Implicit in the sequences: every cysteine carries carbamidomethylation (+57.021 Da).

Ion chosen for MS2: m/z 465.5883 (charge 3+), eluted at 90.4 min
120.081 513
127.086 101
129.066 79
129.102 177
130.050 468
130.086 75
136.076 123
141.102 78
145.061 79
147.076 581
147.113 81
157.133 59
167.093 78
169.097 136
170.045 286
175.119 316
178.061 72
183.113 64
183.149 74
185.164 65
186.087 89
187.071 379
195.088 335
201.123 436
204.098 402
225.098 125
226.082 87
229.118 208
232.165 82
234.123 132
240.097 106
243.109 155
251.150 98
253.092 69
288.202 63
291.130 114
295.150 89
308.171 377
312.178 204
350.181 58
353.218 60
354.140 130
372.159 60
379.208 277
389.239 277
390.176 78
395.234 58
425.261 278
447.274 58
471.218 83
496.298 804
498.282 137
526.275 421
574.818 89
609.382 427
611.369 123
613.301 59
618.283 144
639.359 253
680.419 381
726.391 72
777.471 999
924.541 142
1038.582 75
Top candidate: VEQNFPAIAIHR, secure, 99%
Mods: none
Share of listed intensity explained: 47%
Residues the ladder does not order: V1-E2
Identified fragments: {"175.12": "y1", "312.18": "y2", "425.26": "y3", "496.30": "y4", "609.38": "y5", "680.42": "y6", "777.47": "y7", "389.24": "y7^2", "924.54": "y8", "1038.58": "y9", "229.12": "b2", "471.22": "b4", "618.28": "b5", "295.15": "y2-NH3", "201.12": "a2", "141.10": "int(PA-CO)", "169.10": "int(PA)", "243.11": "int(QN)", "251.15": "int(IH)", "353.22": "int(PAIA)", "390.18": "int(QNF)", "120.08": "imm(F)"}

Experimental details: The sample was obtained from Homo sapiens. Experimental condition: run type: fraction series; strain: HEK293; material: cells; dose: 250 µg peptide; fraction: 06. Fragmentation | HCD.